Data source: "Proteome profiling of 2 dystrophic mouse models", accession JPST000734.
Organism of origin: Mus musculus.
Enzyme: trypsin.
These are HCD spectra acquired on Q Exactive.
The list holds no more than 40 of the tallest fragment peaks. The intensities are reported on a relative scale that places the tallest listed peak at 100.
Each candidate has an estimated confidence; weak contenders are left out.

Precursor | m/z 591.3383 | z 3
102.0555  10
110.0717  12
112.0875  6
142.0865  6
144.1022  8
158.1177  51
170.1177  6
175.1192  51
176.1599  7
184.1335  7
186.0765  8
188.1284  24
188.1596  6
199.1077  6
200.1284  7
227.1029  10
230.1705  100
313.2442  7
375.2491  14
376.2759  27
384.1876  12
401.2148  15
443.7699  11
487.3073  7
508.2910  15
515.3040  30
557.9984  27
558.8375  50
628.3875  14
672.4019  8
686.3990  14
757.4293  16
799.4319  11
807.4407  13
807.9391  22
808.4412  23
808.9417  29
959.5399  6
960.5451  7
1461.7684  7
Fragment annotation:
102.0555  immonium E
112.0875  immonium R-NH3
175.1192  y1
230.1705  tag ion
384.1876  y3-NH3
401.2148  y3
443.7699  y5++
487.3073  a2
508.2910  y6++
515.3040  b2
628.3875  b3
686.3990  b7++
757.4293  b4
What it could be:
  [TMT6plex]-GK[Succinyl]LEEQK[TMT6plex]PER | 90%
Modifications: a TMT 6/10/11-plex tag on the N-terminus, succinylation on K2 and a TMT 6/10/11-plex tag on K7; Formula: C71[13C]8H132N18[15N]2O25; Theoretical neutral mass: 1770.9882 Da; Precursor error: +2.8 ppm; Share of listed intensity explained: 42%; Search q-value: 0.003; Source protein: Translationally-controlled tumor protein (Tpt1, P63028); Residues: 101-110; Protein's organism: Mus musculus; Residues the ladder does not order: G1-K2, Q6-K7, P8-E9